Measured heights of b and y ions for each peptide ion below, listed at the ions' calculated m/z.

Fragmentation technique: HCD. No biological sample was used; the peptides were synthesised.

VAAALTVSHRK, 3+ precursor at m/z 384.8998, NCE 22
peak 171.1128 18 = b2+
peak 242.1499 2 = b3+
peak 364.2141 4 = y6++
peak 420.7561 9 = y7++
peak 440.2728 2 = y3+
peak 456.2747 14 = y8++
peak 491.7932 100 = y9++
peak 527.3049 93 = y4+
peak 626.3733 4 = y5+
peak 727.4210 6 = y6+

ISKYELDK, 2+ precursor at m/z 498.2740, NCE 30
peak 147.1128 19 = y1+
peak 201.1234 16 = b2+
peak 262.1397 11 = y2+
peak 375.2238 12 = y3+
peak 398.2160 36 = y6++
peak 441.7320 71 = y7++
peak 504.2664 11 = y4+
peak 621.3243 9 = b5+
peak 667.3297 65 = y5+
peak 795.4247 50 = y6+
peak 849.4352 10 = b7+
peak 882.4567 100 = y7+

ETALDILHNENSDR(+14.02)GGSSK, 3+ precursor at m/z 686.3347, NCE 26
peak 147.1128 4 = y1+
peak 231.0975 13 = b2+
peak 234.1448 1 = y2+
peak 302.1347 17 = b3+
peak 303.1719 5 = y6++
peak 415.2187 4 = b4+
peak 461.2229 6 = y9++
peak 504.2614 1 = b9++
peak 530.2457 8 = b5+
peak 582.7656 16 = y11++
peak 605.3365 1 = y6+
peak 643.3297 30 = b6+
peak 651.2951 56 = y12++
peak 707.8371 53 = y13++
peak 756.4138 2 = b7+
peak 764.3792 39 = y14++
peak 807.3955 1 = y8+
peak 821.8926 100 = y15++
peak 878.4346 56 = y16++
peak 893.4727 2 = b8+
peak 912.4296 2 = b17++
peak 913.9532 81 = y17++
peak 921.4385 2 = y9+
peak 955.9456 6 = b18++
peak 964.4771 8 = y18++
peak 1164.5239 1 = y11+

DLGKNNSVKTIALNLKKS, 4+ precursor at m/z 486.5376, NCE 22
peak 106.0499 4 = y1+
peak 229.1183 10 = b2+
peak 295.1870 4 = y5++
peak 351.7291 4 = y6++
peak 362.2398 4 = y3+
peak 365.1799 2 = b7++
peak 475.3239 4 = y4+
peak 494.3135 6 = y9++
peak 510.6385 6 = y14+++
peak 553.3369 4 = y15+++
peak 558.3610 10 = y10++
peak 572.3440 100 = y16+++
peak 589.3668 10 = y5+
peak 613.3668 8 = b17+++
peak 621.3461 16 = b12++
peak 677.8881 6 = b13++
peak 734.9095 2 = b14++
peak 828.4210 2 = b8+

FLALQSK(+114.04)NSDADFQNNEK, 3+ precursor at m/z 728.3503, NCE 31
peak 147.1128 8 = y1+
peak 261.1598 100 = b2+
peak 276.1554 7 = y2+
peak 332.1969 69 = b3+
peak 390.1983 16 = y3+
peak 445.2809 7 = b4+
peak 504.2412 37 = y4+
peak 573.3395 4 = b5+
peak 609.8093 1 = b10++
peak 632.2998 28 = y5+
peak 641.2708 1 = y11++
peak 762.3397 15 = y12++
peak 779.3682 48 = y6+
peak 805.8557 25 = y13++
peak 869.8850 12 = y14++
peak 894.3952 39 = y7+
peak 926.4270 18 = y15++
peak 954.4478 1 = b16++
peak 961.9456 36 = y16++
peak 965.4323 36 = y8+
peak 1016.5524 1 = b8+
peak 1018.4876 6 = y17++
peak 1018.9691 4 = b17++
peak 1080.4592 23 = y9+
peak 1167.4912 26 = y10+
peak 1281.5342 29 = y11+
peak 1404.6754 2 = b12+
peak 1523.6721 3 = y12+
peak 1610.7041 8 = y13+